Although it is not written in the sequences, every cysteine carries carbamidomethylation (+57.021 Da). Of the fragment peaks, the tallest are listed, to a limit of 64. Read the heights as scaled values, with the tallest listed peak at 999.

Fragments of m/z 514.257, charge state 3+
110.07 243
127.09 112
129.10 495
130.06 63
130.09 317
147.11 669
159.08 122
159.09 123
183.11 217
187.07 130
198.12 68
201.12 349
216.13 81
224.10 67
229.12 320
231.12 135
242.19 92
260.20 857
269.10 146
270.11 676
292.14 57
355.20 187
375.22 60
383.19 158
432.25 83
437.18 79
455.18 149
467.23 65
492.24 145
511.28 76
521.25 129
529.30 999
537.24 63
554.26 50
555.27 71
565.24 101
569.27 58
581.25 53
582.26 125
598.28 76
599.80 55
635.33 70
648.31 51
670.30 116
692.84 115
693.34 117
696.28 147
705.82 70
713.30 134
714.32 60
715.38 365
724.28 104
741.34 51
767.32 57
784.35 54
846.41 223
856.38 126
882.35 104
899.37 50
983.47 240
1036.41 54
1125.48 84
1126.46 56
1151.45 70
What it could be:
1) [+43.0058]-LDASKHMWPGDIK, uncertain
2) [+43.0058]-IDASKHMWPGDIK, uncertain
3) LDASK[+43.0058]HMWPGDIK, outside chance
Ion assignments, taking the likeliest candidate:
110.07 → immonium H
129.10 → a1
130.09 → y1-NH3
147.11 → y1
159.08 → internal-AS
159.09 → immonium W
187.07 → internal-DA
198.12 → internal-SK-H2O
201.12 → internal-DI-CO
216.13 → internal-SK
229.12 → internal-DI
242.19 → y2-H2O
260.20 → y2
269.10 → internal-HM
270.11 → internal-PGD
375.22 → y3
383.19 → internal-PGDI
432.25 → y4
455.18 → internal-HMW
492.24 → y8 2+
529.30 → y5
599.80 → y10 2+
635.33 → y11 2+
692.84 → y12 2+
693.34 → y12 2+ 13C
715.38 → y6
846.41 → y7
983.47 → y8

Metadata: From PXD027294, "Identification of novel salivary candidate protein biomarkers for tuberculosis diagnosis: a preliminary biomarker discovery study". Origin (species): Homo sapiens. Experimental condition: material: saliva. The digestion used trypsin. Acquisition: HCD on Q Exactive.